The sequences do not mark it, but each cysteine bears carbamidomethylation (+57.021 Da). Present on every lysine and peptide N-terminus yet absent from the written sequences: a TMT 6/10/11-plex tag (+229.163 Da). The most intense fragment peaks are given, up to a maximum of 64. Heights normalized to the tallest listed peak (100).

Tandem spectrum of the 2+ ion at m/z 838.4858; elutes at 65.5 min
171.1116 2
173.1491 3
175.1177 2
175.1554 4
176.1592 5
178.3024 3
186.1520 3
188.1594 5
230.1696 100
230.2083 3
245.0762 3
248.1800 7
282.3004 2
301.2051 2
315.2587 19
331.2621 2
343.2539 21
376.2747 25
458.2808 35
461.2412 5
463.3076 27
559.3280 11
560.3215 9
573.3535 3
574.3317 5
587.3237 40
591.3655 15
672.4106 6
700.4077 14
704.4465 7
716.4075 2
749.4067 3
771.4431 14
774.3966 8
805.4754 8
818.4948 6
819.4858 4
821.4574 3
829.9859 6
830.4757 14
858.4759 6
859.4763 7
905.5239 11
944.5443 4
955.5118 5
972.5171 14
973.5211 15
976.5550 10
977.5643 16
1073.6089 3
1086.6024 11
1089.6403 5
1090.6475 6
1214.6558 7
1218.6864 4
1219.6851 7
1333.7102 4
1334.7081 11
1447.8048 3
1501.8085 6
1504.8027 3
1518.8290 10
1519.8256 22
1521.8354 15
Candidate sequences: {"IDEIASNLQSK": "99%"}
PTMs: only the fixed ones
Chemical formula: C67[13C]8H128N16[15N]2O24
Calculated mass: 1674.9558 Da
Intensity explained: 67%
Bonds covered: 10 of 10
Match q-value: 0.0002
Observed mass: 1674.957 Da
Residues the ladder does not order: none
Fragment matches: 230.17 is cleaved tag; 245.08 is DE internal; 315.26 is a1+; 343.25 is b1+; 376.27 is y1+; 458.28 is b2+; 463.31 is y2+; 559.33 is a3+; 573.35 is y3-H2O+; 587.32 is b3+; 591.37 is y3+; 672.41 is a4+; 700.41 is b4+; 704.45 is y4+; 771.44 is b5+; 818.49 is y5+; 830.48 is a6+; 858.48 is b6+; 859.48 is b6+ 13C; 905.52 is y6+; 972.52 is b7+; 973.52 is b7+ 13C; 976.56 is y7+; 1089.64 is y8+; 1090.65 is y8+ 13C; 1218.69 is y9+; 1333.71 is y10+

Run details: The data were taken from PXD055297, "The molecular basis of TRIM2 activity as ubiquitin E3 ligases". Organisms in this study: Homo sapiens and Mus musculus. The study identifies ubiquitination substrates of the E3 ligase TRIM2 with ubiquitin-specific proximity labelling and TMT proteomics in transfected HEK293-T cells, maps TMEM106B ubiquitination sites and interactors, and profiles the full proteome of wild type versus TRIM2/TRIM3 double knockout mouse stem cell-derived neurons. Conditions of this sample: method: TMT isobaric labelling, high pH reversed-phase fractionation, nanoLC-MS/MS DDA; fraction: fraction 3. The peptides result from digestion with trypsin. Fragmentation type: HCD.